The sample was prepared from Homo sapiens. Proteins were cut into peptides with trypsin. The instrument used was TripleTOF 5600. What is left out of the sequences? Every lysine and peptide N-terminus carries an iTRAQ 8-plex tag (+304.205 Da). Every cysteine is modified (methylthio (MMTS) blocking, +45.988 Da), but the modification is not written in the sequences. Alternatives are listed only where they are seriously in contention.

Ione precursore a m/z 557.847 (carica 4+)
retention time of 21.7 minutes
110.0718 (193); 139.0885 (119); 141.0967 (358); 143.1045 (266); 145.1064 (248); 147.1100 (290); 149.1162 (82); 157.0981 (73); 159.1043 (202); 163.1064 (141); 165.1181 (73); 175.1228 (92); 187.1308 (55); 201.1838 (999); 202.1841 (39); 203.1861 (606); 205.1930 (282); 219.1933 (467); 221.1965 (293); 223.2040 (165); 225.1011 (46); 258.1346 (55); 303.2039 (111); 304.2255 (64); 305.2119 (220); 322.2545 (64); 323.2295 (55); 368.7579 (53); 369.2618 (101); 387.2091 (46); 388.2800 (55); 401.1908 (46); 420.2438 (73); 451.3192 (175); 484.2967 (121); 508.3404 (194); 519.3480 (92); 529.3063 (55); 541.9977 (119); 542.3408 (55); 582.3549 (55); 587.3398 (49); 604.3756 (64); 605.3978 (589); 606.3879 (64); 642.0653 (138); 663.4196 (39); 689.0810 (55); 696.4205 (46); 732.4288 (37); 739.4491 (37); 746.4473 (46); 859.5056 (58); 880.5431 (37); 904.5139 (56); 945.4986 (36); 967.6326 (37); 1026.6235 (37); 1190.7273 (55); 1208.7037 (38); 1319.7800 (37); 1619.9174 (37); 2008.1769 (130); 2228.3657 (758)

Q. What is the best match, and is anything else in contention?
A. KTESHKPGK (0.99)

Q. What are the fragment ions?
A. 451.3192 [y1]; 508.3404 [y2]; 605.3978 [y3]; 303.2039 [y3^2+]; 519.3480 [y4^2+]; 746.4473 [y8^2+]; 369.2618 [b1^2+]; 484.2967 [b3^2+]; 541.9977 [b6^3+]; 587.3398 [b5-H2O^2+]; 880.5431 [b8-H2O^2+]; 110.0718 [immonium H]; 305.2119 [tag ion]

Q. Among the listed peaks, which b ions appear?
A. b1, b3 and b6.